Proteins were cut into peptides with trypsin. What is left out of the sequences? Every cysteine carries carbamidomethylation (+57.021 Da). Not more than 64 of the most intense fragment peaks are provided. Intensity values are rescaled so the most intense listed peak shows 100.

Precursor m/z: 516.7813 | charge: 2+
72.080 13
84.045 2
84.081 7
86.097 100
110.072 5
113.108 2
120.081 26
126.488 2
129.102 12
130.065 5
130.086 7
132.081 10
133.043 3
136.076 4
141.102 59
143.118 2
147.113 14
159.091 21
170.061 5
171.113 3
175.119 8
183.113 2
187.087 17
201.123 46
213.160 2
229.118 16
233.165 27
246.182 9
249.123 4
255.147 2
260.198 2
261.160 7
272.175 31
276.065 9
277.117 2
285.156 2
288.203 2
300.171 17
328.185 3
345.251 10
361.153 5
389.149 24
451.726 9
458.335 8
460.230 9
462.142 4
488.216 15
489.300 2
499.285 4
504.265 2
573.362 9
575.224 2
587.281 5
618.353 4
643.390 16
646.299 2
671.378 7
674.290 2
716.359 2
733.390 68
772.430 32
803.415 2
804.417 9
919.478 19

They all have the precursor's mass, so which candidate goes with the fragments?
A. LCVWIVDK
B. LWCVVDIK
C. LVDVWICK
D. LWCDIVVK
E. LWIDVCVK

D
b and y ions matched to peaks: 3 for A, 7 for B, 5 for C, 9 for D and 6 for E.

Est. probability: 99%
Peak annotations:
| m/z | ion |
|---|---|
| 72.080 | immonium V |
| 84.081 | immonium K-NH3 |
| 86.097 | immonium L/I |
| 129.102 | y1-H2O |
| 130.086 | y1-NH3 |
| 133.043 | immonium C(cam) |
| 147.113 | y1 |
| 159.091 | immonium W |
| 201.123 | internal DI-CO |
| 213.160 | internal IV |
| 229.118 | internal DI |
| 246.182 | y2 |
| 272.175 | a2 |
| 276.065 | internal CD |
| 300.171 | b2 |
| 328.185 | internal DIV |
| 345.251 | y3 |
| 389.149 | internal CDI |
| 451.726 | y7-NH3 2+ |
| 458.335 | y4 |
| 462.142 | internal WCD |
| 488.216 | internal CDIV |
| 573.362 | y5 |
| 575.224 | b4 |
| 716.359 | y6-NH3 |
| 733.390 | y6 |
| 919.478 | y7 |